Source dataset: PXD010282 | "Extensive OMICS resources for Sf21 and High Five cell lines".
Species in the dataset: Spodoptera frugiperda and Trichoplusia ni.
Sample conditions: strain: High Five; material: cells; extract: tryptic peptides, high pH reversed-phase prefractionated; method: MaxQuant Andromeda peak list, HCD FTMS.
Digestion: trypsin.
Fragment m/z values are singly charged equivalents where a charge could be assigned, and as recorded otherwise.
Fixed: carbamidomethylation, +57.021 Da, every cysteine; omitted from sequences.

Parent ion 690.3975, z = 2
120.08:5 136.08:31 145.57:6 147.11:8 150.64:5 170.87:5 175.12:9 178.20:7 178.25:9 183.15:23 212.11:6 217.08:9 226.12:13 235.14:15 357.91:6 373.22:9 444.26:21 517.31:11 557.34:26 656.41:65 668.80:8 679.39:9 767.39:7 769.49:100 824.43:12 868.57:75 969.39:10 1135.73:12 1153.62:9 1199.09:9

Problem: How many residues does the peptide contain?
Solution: 13 residues.

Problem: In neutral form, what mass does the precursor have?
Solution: 1378.780 Da [(m/z − 1.00728) × 2].

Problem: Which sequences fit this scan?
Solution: {"DEGPIVLVLAPTR": 0.99}

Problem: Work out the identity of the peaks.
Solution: y7 769.49; y8 868.57; y6 656.41; y5 557.34; y4 444.26; y11 1135.73; y3 373.22; y1 175.12; a2 217.08

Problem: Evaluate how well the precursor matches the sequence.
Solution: The theoretical m/z is 690.3983, which gives an error of -1.1 ppm.

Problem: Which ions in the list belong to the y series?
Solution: y1, y3, y4, y5, y6, y7, y8 and y11.

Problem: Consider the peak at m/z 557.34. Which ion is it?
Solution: The ion at m/z 557.34 is y5, corresponding to the last 5 residues (LAPTR), charge 1+.